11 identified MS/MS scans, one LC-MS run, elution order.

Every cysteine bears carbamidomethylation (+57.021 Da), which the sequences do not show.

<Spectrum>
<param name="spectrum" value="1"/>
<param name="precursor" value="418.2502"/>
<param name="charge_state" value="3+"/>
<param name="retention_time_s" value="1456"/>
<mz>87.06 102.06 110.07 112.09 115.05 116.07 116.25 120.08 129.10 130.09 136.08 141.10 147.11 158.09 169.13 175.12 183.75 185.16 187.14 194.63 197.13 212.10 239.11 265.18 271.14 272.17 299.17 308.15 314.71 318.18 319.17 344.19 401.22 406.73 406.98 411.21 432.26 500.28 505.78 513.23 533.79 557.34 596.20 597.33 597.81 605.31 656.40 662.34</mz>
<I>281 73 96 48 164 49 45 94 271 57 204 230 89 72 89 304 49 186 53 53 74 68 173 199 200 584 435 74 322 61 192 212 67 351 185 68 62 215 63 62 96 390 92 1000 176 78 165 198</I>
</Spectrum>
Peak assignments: y1 (175.12), y2 (272.17), y3 (401.22), y4 (500.28), y5 (597.33), y5(2+) (299.17), b4 (557.34), b5 (656.40), y1-NH3 (158.09), imm. E (102.06), imm. R-NH3 (112.09)
Possible peptides:
  KK[GG]SVVPVEPR (fairly high, 90%)
  K[GG]KSVVPVEPR (very low, 10%)
The site of the modification is ambiguous.
Elemental formula: C55H97N17O16 | Calculated monoisotopic mass: 1251.7299 Da | Matched intensity: 40% | Precursor neutral mass: 1251.729 Da

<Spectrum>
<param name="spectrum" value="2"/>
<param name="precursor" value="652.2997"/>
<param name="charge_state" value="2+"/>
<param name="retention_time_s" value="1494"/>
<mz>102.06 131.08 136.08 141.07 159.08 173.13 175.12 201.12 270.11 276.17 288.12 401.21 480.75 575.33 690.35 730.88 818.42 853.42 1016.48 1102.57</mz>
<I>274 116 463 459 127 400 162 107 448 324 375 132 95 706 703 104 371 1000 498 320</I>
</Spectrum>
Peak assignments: y1 (175.12), y2 (276.17), y4 (575.33), y5 (690.35), y6 (853.42), y7 (1016.48), b2 (159.08), b3 (288.12), b2-H2O (141.07), b3-H2O (270.11), a2 (131.08), GK[GG]T internal (401.21), imm. E (102.06), imm. Y (136.08)
Possible peptides:
  GTEYYDGK[GG]TR (high, 99%)
Elemental formula: C55H82N16O21 | Calculated monoisotopic mass: 1302.5840 Da | Matched intensity: 81% | Precursor neutral mass: 1302.585 Da

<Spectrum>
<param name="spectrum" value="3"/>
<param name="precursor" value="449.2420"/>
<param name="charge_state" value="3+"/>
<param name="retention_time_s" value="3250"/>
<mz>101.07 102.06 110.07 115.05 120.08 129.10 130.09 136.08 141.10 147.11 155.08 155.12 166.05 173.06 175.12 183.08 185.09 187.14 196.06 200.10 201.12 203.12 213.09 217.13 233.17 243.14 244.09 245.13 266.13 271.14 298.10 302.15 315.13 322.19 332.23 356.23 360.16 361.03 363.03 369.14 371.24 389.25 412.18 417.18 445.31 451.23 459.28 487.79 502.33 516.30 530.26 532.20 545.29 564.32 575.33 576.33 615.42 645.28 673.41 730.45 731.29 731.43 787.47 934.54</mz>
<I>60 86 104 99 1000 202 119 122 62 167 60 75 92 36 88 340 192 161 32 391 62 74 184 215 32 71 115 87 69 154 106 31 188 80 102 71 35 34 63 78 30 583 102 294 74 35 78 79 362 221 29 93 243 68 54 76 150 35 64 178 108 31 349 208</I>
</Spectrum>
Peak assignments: y1 (147.11), y2 (389.25), y3 (502.33), y4 (615.42), y5 (730.45), y6 (787.47), y7 (934.54), y8(2+) (516.30), b2 (200.10), b3 (315.13), b4 (412.18), b7 (731.29), y1-H2O (129.10), y1-NH3 (130.09), y2-H2O (371.24), b2-NH3 (183.08), b3-NH3 (298.10), GD internal (173.06), DP-CO internal (185.09), DP internal (213.09), PF-CO internal (217.13), QD internal (244.09), PF internal (245.13), PFG internal (302.15), IK[GG] internal (356.23), DPF internal (360.16), DPFG internal (417.18), PFGDL internal (530.26), imm. Q (101.07), imm. F (120.08)
Possible peptides:
  AQDPFGDLIK[GG]K (high, 99%)
Elemental formula: C60H96N16O19 | Calculated monoisotopic mass: 1344.7038 Da | Matched intensity: 69% | Precursor neutral mass: 1344.704 Da

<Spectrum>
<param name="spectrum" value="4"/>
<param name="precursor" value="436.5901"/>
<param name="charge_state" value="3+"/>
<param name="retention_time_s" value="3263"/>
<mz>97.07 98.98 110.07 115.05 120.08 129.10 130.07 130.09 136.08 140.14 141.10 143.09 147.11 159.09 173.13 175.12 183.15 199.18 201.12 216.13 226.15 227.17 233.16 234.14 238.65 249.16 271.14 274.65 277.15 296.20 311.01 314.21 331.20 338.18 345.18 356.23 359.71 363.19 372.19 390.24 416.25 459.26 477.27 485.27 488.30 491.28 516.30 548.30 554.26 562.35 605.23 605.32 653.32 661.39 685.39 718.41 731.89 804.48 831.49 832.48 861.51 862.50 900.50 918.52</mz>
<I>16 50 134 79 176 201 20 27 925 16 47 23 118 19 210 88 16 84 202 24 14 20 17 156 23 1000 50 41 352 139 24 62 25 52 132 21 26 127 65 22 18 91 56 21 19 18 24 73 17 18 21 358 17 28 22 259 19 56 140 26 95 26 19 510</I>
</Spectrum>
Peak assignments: y1 (147.11), y2 (234.14), y3 (363.19), y4 (605.32), y5 (718.41), y5(2+) (359.71), y6 (831.49), y6(2+) (416.25), y7 (918.52), y8(2+) (516.30), b2 (277.15), b3 (390.24), b4 (477.27), y1-H2O (129.10), y1-NH3 (130.09), y2-H2O (216.13), y3-H2O (345.18), b4-H2O (459.26), a2 (249.16), IS-CO internal (173.13), LL-CO internal (199.18), IS internal (201.12), LL internal (227.17), ISL-H2O internal (296.20), ISL internal (314.21), LK[GG] internal (356.23), K[GG]E internal (372.19), LK[GG]E internal (485.27), imm. Y (136.08)
Possible peptides:
  IYISLLK[GG]ESK (high, 99%)
Elemental formula: C60H102N14O18 | Calculated monoisotopic mass: 1306.7497 Da | Matched intensity: 79% | Precursor neutral mass: 1306.748 Da

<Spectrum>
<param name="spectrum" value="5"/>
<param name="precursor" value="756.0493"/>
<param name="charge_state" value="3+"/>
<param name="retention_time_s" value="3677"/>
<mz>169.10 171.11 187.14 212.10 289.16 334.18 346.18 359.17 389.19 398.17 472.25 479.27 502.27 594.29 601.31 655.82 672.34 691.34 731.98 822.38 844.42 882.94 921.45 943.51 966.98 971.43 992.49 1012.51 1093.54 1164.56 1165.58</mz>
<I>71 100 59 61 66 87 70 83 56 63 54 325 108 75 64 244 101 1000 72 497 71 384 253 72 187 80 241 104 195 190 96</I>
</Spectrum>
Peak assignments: y4 (479.27), y5 (594.29), y6 (691.34), y6(2+) (346.18), y7 (822.38), y8 (921.45), y9 (992.49), y10 (1093.54), y11 (1164.56), y15(2+) (882.94), y17(2+) (966.98), b2 (171.11), b3 (334.18), b5 (502.27), PA internal (169.10), PN internal (212.10), PNF internal (359.17), GYPA internal (389.19), PDGQ internal (398.17), PNFK[GG] internal (601.31), PNFK[GG]A internal (672.34)
Possible peptides:
  IGYPAPNFK[GG]ATAVMPDGQFK (high, 99%)
Elemental formula: C104H156N26O29S | Calculated monoisotopic mass: 2265.1252 Da | Matched intensity: 82% | Precursor neutral mass: 2265.126 Da

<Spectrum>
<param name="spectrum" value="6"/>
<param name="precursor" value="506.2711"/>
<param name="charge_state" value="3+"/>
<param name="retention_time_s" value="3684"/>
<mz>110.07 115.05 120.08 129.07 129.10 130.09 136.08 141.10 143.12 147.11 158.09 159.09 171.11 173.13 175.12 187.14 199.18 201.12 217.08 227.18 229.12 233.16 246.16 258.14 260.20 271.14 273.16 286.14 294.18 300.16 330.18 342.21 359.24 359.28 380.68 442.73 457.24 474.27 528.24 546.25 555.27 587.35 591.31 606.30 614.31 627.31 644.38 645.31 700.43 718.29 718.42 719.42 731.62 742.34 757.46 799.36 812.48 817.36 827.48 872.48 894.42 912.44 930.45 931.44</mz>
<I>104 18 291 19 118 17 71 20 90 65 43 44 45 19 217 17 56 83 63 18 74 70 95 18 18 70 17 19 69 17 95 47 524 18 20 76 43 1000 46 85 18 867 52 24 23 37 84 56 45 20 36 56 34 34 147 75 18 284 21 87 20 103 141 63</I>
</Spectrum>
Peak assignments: y1 (175.12), y2 (246.16), y3 (359.24), y4 (474.27), y5 (587.35), y5(2+) (294.18), y6 (700.43), y7 (757.46), y8 (872.48), b2 (330.18), b4 (546.25), b5 (645.31), b6(2+) (380.68), b7 (817.36), b8 (930.45), y1-NH3 (158.09), y3-NH3 (342.21), y4-NH3 (457.24), b4-H2O (528.24), b5-H2O (627.31), b6-H2O (742.34), b7-H2O (799.36), b8-H2O (912.44), GL-CO internal (143.12), GL internal (171.11), LL-CO internal (199.18), EV-CO internal (201.12), SE internal (217.08), LL internal (227.18), EV internal (229.12), DGL internal (286.14), DLA internal (300.16)
Possible peptides:
  SK[GG]SEVDGLLDLAR (high, 99%)
Elemental formula: C63H109N19O24 | Calculated monoisotopic mass: 1515.7893 Da | Matched intensity: 75% | Precursor neutral mass: 1515.791 Da

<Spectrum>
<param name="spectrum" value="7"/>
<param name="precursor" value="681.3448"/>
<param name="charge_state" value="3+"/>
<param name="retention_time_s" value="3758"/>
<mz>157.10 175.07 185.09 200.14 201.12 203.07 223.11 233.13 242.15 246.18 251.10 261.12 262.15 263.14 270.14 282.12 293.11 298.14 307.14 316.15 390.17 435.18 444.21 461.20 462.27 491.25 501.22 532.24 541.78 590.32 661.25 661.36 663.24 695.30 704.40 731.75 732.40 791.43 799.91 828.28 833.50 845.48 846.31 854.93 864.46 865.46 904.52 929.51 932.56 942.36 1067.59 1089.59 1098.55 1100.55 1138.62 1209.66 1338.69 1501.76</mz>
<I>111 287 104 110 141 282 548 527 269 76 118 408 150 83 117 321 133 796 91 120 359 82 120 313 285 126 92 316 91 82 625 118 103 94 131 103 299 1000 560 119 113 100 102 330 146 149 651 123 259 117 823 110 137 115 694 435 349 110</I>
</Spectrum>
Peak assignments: y2 (262.15), y4 (462.27), y5 (704.40), y6 (791.43), y7 (904.52), y8 (1067.59), y9 (1138.62), y10 (1209.66), y11 (1338.69), y12 (1501.76), y13(2+) (799.91), b2 (203.07), b3 (316.15), b4 (444.21), y14-H2O(2+) (854.93), b3-H2O (298.14), a2 (175.07), SL internal (201.12), PY-CO internal (233.13), LQ internal (242.15), PY internal (261.12), YE internal (293.11), PYE internal (390.17), PYEA internal (461.20), PYEAA internal (532.24), PYEAAY internal (695.30)
Possible peptides:
  DSLQPYEAAYLSK[GG]SLSR (high, 99%)
Elemental formula: C89H140N24O31 | Calculated monoisotopic mass: 2041.0116 Da | Matched intensity: 66% | Precursor neutral mass: 2041.013 Da

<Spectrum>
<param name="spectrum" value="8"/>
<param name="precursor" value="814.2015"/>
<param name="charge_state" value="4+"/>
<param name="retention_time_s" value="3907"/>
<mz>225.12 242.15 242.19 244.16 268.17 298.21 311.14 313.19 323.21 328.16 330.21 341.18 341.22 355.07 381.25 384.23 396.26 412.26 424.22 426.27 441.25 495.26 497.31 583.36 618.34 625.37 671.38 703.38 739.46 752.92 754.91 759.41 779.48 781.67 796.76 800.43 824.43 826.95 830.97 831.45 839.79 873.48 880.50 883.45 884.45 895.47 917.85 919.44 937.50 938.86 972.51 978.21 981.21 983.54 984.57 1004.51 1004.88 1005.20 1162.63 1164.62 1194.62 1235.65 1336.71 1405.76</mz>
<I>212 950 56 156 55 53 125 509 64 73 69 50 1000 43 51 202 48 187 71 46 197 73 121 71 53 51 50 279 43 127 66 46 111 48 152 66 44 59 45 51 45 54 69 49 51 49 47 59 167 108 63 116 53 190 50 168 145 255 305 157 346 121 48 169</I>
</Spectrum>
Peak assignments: y2 (244.16), y3 (341.22), y4 (412.26), y8 (800.43), y9 (937.50), y11 (1164.62), y12 (1235.65), y12(2+) (618.34), y14 (1405.76), y14(2+) (703.38), y15(2+) (752.92), y17(2+) (883.45), y20(2+) (1004.51), y24(2+) (1194.62), y24(3+) (796.76), y29(3+) (981.21), y30(3+) (1004.88), b2 (242.15), b3 (313.19), b4 (441.25), b6 (625.37), b26(2+) (1336.71), y3-H2O (323.21), y24-CH4SO(2+) (1162.63), b2-NH3 (225.12), b4-NH3 (424.22), LK internal (242.19), PGL internal (268.17), LAL internal (298.21), QAQ internal (328.16), PGLI internal (381.25), AQLA internal (384.23), LKPG internal (396.26), QLAL internal (426.27)
Possible peptides:
  IQAQLALKPGLIGNANM[Oxidation]VGLANLHAM[Oxidation]GIAPPK (high, 99%)
Elemental formula: C144H245N41O40S2 | Calculated monoisotopic mass: 3252.7839 Da | Matched intensity: 74% | Precursor neutral mass: 3252.777 Da

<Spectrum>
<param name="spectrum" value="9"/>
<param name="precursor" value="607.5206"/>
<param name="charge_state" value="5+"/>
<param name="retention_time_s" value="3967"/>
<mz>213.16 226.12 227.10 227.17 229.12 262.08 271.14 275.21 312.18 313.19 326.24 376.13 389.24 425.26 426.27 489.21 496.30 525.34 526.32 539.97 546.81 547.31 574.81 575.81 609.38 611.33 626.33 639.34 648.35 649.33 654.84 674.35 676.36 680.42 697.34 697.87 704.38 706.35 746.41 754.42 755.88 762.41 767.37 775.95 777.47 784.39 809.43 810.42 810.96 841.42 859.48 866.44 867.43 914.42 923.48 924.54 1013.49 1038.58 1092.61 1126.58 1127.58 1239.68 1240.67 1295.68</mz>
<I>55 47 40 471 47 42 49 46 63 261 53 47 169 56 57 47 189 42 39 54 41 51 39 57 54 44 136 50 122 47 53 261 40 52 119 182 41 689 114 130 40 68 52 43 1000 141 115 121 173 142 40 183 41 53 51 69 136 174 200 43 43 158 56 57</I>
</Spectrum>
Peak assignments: y2 (275.21), y4 (526.32), y6 (810.42), y7 (923.48), y9(2+) (575.81), y10(2+) (626.33), y11(2+) (706.35), y12(2+) (755.88), y13(2+) (784.39), y14(2+) (841.42), b2 (227.17), b3 (326.24), b8(2+) (425.26), b10 (1092.61), b10(2+) (546.81), b11 (1239.68), b14(2+) (762.41), y6-CH4SO (746.41), y11-CH4SO(2+) (674.35), y11-H2O(2+) (697.34), b11-H2O(2+) (611.33), NGV internal (271.14), CTN internal (376.13), CTNI internal (489.21), b10(2+) 13C (547.31)
Possible peptides:
  ILVLVSHSQDFLNGVCTNIIHM[Oxidation]HNKK (high, 99%)
Elemental formula: C133H217N39O38S2 | Calculated monoisotopic mass: 3032.5688 Da | Matched intensity: 44% | Precursor neutral mass: 3032.567 Da

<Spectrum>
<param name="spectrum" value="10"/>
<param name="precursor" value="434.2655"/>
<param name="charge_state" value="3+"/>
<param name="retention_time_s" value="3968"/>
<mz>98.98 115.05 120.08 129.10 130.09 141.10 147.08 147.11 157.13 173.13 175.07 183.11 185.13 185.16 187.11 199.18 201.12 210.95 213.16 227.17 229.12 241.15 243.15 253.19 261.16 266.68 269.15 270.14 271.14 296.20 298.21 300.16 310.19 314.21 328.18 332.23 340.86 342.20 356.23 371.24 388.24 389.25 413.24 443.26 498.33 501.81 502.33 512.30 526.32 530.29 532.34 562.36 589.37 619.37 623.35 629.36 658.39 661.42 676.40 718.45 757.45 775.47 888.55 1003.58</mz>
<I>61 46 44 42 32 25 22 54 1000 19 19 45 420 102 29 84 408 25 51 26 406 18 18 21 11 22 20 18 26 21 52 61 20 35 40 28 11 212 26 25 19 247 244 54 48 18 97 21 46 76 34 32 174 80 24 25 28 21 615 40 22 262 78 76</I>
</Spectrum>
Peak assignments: y1 (147.11), y2 (389.25), y3 (502.33), y4 (589.37), y5 (676.40), y6 (775.47), y6(2+) (388.24), y7 (888.55), y8 (1003.58), b2 (185.13), b3 (298.21), b4 (413.24), b5 (526.32), y1-H2O (129.10), y1-NH3 (130.09), y2-H2O (371.24), y5-H2O (658.39), y6-H2O (757.45), a2 (157.13), a5 (498.33), SS-CO internal (147.08), SL-CO internal (173.13), SS internal (175.07), SL-H2O internal (183.11), IV-CO internal (185.16), VS internal (187.11), LI-CO internal (199.18), SL internal (201.12), IV internal (213.16), LI internal (227.17), ID internal (229.12), DIV internal (328.18), LID internal (342.20), LK[GG] internal (356.23), SLK[GG] internal (443.26), SSLK[GG] internal (530.29)
Possible peptides:
  ALIDIVSSLK[GG]K (high, 99%)
Elemental formula: C58H105N15O18 | Calculated monoisotopic mass: 1299.7762 Da | Matched intensity: 86% | Precursor neutral mass: 1299.775 Da

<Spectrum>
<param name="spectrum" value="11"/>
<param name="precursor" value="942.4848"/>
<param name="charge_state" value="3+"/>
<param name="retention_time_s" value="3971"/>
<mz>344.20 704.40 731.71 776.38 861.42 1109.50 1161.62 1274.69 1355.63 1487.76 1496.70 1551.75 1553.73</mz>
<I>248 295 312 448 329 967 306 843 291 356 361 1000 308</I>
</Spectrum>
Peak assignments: y6 (861.42), y8 (1109.50), y10 (1355.63), y12 (1551.75), y12(2+) (776.38), b6 (704.40), b10 (1161.62), b11 (1274.69), y12-CH4SO (1487.76), b6-NH3(2+) (344.20)
Possible peptides:
  VKDVYVITDQIPVFVTM[Oxidation]SQK[GG]NDR (fairly high, 90%)
Elemental formula: C124H201N33O40S | Calculated monoisotopic mass: 2824.4429 Da | Matched intensity: 84% | Precursor neutral mass: 2824.433 Da

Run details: Organism: Mus musculus. The sample: material: macrophages; treatment: vehicle (PBS); extract: K-ε-GG ubiquitin remnant peptide enrichment. Digested with trypsin. Instrument: Q Exactive, HCD.